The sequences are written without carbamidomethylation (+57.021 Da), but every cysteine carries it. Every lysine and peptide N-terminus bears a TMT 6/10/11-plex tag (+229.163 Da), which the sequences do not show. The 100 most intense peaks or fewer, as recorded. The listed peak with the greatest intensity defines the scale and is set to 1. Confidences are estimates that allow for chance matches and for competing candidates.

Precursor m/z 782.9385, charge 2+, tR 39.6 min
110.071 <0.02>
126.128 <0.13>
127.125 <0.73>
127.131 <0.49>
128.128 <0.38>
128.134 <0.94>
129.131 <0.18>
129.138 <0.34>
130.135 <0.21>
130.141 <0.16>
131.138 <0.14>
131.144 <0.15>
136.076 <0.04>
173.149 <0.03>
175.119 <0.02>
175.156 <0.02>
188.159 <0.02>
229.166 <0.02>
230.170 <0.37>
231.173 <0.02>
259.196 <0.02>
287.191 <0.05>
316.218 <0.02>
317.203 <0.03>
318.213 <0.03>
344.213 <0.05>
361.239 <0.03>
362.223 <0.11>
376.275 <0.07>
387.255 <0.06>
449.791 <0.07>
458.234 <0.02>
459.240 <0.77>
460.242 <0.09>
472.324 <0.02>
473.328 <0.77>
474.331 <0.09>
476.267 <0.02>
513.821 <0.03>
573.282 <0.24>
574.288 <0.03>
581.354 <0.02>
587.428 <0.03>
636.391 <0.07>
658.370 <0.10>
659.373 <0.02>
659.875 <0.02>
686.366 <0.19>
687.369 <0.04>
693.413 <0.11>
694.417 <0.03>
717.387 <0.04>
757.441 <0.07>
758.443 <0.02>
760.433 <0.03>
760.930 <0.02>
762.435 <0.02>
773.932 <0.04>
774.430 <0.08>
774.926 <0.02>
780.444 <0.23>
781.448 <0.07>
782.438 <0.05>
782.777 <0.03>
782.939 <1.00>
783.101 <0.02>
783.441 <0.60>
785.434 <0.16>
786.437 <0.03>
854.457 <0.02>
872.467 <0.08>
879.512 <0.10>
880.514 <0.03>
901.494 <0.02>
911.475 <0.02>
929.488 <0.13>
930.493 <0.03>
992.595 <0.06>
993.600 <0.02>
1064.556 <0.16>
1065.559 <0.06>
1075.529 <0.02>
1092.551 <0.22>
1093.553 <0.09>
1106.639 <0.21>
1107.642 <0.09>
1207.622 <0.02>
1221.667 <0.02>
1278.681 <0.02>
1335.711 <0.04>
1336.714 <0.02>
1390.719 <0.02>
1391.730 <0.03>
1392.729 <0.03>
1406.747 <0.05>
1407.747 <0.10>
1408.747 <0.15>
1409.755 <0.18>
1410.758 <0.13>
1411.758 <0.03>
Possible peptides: {"GGN(deam)NLVSGYPK": "almost certain"}
Theoretical neutral mass: 1563.8663 Da | Mass error: -2.4 ppm | Matched intensity: 87% | Bond coverage: 10 of 10 | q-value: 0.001
Peaks accounted for: 126.128: reporter ion; 127.125: reporter ion; 127.131: reporter ion; 128.128: reporter ion; 128.134: reporter ion; 129.131: reporter ion; 129.138: reporter ion; 130.135: reporter ion; 130.141: reporter ion; 131.138: reporter ion; 131.144: reporter ion; 136.076: imm Y; 230.170: whole tag; 231.173: whole tag M+1; 259.196: a1; 287.191: b1; 316.218: a2; 344.213: b2; 376.275: y1; 459.240: b3; 460.242: b3 M+1; 473.328: y2; 474.331: y2 M+1; 573.282: b4; 574.288: b4 M+1; 636.391: y3; 658.370: a5; 659.373: a5 M+1; 686.366: b5; 687.369: b5 M+1; 693.413: y4; 694.417: y4 M+1; 757.441: a6; 758.443: a6 M+1; 762.435: y5-H2O; 773.932: precursor-H2O(2+); 774.430: precursor-NH3(2+); 774.926: precursor-NH3(2+) M+1; 780.444: y5; 781.448: y5 M+1; 782.939: precursor(2+); 783.441: precursor(2+) M+1; 785.434: b6; 786.437: b6 M+1; 854.457: b7-H2O; 872.467: b7; 879.512: y6; 880.514: y6 M+1; 901.494: a8; 911.475: b8-H2O; 929.488: b8; 930.493: b8 M+1; 992.595: y7; 993.600: y7 M+1; 1064.556: a9; 1065.559: a9 M+1; 1075.529: b9-NH3; 1092.551: b9; 1093.553: b9 M+1; 1106.639: y8; 1107.642: y8 M+1; 1221.667: y9; 1278.681: y10

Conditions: The biological material was derived from Mus musculus. Sample details: strain: C57BL/6N; sex: male and female mixed in TMT set. Digestion: trypsin. Instrument: Orbitrap Exploris 240; fragmentation: HCD.